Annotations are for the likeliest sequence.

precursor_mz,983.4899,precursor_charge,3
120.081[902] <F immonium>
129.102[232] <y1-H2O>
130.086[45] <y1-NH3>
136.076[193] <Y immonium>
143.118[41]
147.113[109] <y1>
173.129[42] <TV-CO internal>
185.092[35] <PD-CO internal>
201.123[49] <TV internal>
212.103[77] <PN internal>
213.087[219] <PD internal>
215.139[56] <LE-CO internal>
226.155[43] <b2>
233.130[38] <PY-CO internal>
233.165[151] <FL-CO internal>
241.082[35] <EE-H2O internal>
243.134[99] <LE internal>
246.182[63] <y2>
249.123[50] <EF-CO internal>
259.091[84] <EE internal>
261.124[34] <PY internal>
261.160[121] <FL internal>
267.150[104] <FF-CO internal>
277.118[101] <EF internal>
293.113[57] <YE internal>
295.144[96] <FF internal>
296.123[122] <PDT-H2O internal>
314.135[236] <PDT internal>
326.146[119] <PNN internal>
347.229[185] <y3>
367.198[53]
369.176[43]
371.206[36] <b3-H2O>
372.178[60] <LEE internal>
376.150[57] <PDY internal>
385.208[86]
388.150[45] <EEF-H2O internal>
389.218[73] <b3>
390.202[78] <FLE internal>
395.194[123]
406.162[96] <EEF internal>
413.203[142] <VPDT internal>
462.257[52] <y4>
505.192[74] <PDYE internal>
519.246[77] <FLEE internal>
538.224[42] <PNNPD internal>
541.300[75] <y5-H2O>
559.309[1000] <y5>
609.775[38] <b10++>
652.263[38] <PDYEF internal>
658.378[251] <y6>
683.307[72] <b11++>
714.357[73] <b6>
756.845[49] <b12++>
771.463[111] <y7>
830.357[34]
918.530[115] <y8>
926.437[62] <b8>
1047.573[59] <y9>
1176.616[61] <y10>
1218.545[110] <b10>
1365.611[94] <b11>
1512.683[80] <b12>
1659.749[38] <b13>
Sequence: KPYPNNPDYEFFFLEEFIVPDTVK
P(correct): 0.99
Competing matches: none close
Mods: none
Molecular formula: C143H198N28O40
Bond coverage: 18 of 23
Protein match: Lipoprotein (TDE_2457, Q73JQ2)
Organism: Treponema denticola
Observed mass: 2947.448 Da

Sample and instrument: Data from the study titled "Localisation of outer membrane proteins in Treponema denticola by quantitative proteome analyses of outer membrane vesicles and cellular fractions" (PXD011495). The sample material stems from Treponema denticola ATCC 35405. SDS-PAGE for 6 min, in-gel trypsin digestion, Orbitrap (Q Exactive) LC-MS/MS, label-free quantification with MaxQuant. Sample details: strain: ATCC 35405. Digestion: trypsin. Instrument: Q Exactive, HCD.